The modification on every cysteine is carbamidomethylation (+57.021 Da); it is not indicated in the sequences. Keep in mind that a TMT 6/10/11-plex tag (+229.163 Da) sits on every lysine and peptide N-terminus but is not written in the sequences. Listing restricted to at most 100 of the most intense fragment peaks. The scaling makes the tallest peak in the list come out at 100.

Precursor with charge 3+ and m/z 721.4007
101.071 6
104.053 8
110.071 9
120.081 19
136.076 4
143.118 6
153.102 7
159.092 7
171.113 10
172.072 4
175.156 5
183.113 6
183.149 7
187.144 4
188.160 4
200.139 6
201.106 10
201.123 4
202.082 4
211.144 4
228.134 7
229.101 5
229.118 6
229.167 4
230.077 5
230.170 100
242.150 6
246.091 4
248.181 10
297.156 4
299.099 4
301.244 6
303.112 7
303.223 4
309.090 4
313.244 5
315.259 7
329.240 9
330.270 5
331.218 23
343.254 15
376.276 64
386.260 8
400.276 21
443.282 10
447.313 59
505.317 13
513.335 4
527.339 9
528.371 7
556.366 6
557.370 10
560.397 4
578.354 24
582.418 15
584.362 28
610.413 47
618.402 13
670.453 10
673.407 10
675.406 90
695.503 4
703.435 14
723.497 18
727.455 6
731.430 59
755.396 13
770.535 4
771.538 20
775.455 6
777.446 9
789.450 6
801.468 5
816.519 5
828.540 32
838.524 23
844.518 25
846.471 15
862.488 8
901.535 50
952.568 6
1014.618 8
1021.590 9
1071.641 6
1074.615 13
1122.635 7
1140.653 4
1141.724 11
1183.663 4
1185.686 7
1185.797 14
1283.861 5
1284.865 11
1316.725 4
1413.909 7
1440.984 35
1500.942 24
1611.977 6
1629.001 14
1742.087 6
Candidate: TPVGFIGLGNMGNPMAK (confidence 99%)
Mods: only the fixed ones; Chemical formula: C91[13C]8H162N22[15N]2O25S2; Monoisotopic mass: 2161.1793 Da; Precursor error: +0.4 ppm; Intensity explained: 50%; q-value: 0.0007
Fragment ions:
ion	m/z
y1	376.28
y2	447.31
y3	578.35
y4	675.41
y5	789.45
y6	846.47
b1	331.22
b3	527.34
b4	584.36
b5	731.43
b6	844.52
b7	901.54
b8	1014.62
b9	1071.64
b10	1185.69
b11	1316.73
a1	303.22
a2	400.28
a4	556.37
a5	703.44
a6	816.52
int GLG	228.13
int GNM	303.11
immonium M	104.05
immonium F	120.08
tag ion	230.17

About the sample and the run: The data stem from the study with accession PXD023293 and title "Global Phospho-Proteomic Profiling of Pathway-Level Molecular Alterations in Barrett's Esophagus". Material from Homo sapiens was analysed. Sample conditions: material: esophageal biopsy; multiplexed: Barrett's esophagus, paired adjacent normal and non-Barrett's control biopsies. Digestion was done with trypsin. The data come from Q Exactive HF-X. Where isotope peaks gave a fragment's charge, it was converted to its singly charged m/z.